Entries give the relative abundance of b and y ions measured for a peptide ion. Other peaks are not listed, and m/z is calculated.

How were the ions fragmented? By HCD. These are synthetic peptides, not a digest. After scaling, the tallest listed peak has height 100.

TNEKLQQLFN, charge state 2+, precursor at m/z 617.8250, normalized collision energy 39
955.521: 3% [b8]
842.437: 17% [b7]
714.378: 19% [b6]
586.320: 27% [b5]
473.235: 10% [b4]
421.722: 3% [b7(2+)]
357.693: 7% [b6(2+)]
345.140: 27% [b3]
280.129: 42% [y2]
216.098: 40% [b2]
133.061: 100% [y1]

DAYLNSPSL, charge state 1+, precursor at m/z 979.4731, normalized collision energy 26
848.378: 3% [b8]
793.409: 12% [y7]
761.346: 3% [b7]
664.294: 100% [b6]
630.346: 15% [y6]
577.262: 19% [b5]
517.262: 21% [y5]
463.219: 35% [b4]
403.219: 51% [y4]
350.135: 74% [b3]
316.187: 96% [y3]
219.134: 5% [y2]
187.071: 2% [b2]

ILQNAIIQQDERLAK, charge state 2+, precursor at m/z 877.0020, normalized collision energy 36
1526.828: 9% [y13]
1398.770: 33% [y12]
1284.727: 31% [y11]
1213.690: 48% [y10]
1100.606: 100% [y9]
987.522: 63% [y8]
859.463: 28% [y7]
820.460: 3% [y14(2+)]
731.405: 18% [y6]
653.398: 4% [b6]
642.867: 3% [y11(2+)]
616.378: 51% [y5]
540.314: 31% [b5]
487.335: 21% [y4]
469.277: 8% [b4]
355.234: 15% [b3]
331.234: 4% [y3]
227.175: 23% [b2]
147.113: 12% [y1]

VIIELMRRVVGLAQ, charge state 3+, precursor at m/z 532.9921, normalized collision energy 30
749.450: 23% [y13(2+)]
725.950: 64% [b13(2+)]
692.908: 100% [y12(2+)]
690.431: 40% [b12(2+)]
636.366: 10% [y11(2+)]
633.889: 10% [b11(2+)]
571.845: 4% [y10(2+)]
218.114: 8% [y2]
213.160: 10% [b2]
147.076: 26% [y1]

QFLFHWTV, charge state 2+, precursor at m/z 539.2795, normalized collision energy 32
802.425: 57% [y6]
689.341: 72% [y5]
542.272: 90% [y4]
480.740: 22% [b7(2+)]
405.213: 19% [y3]
389.218: 24% [b3]
276.134: 40% [b2]
219.134: 95% [y2]
118.086: 100% [y1]
110.071: 69% [imm(H)]

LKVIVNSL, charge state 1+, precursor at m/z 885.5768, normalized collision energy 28
772.493: 38% [y7]
754.482: 38% [b7]
667.450: 36% [b6]
644.398: 14% [y6]
553.407: 100% [b5]
545.329: 27% [y5]
454.339: 77% [b4]
432.245: 11% [y4]
341.255: 55% [b3]
333.177: 18% [y3]
242.186: 37% [b2]